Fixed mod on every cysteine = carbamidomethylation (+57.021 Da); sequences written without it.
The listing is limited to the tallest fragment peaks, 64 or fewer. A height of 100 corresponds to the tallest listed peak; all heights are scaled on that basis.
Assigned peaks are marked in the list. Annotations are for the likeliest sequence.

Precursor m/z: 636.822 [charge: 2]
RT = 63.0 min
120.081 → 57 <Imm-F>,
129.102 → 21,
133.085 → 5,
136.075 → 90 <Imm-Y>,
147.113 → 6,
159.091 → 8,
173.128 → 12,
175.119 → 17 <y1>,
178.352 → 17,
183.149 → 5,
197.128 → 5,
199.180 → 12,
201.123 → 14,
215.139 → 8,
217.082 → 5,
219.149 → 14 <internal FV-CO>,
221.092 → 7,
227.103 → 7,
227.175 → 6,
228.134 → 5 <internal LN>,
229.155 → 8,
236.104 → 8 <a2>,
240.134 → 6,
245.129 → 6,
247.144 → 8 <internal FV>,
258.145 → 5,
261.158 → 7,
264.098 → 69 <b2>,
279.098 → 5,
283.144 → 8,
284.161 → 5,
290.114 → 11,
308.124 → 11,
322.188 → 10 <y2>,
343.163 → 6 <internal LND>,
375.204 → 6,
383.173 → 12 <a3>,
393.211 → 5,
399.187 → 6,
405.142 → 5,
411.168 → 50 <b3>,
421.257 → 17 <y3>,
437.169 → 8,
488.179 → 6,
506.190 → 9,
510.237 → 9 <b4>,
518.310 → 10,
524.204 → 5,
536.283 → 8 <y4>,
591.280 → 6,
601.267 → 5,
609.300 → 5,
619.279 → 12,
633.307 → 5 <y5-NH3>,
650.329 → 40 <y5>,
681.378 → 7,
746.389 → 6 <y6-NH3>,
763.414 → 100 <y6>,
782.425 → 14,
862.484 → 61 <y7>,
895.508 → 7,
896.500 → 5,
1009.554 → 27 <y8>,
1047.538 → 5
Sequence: [Carbamyl]-GYFVLNDVFR
Confidence: probable
Alternative assignments: none
Formula: C60H85N15O16 | Theoretical neutral mass: 1271.6299 Da | Share of listed intensity explained: 65% | Order not fixed by the main ion series: G1-Y2

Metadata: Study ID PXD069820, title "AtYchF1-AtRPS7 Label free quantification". Sample organism: Arabidopsis thaliana. Total protein from 11-day-old whole seedlings, chloroform-methanol precipitation, urea lysis, DTT/iodoacetamide, overnight tryptic digestion, C18 desalting; label-free LC-MS/MS on an Orbitrap Fusion Lumos. Sample conditions: material: whole seedlings; time: 11 days old. Proteolysis was carried out with trypsin. The measurements used Orbitrap Fusion Lumos as the mass spectrometer and HCD for fragmentation.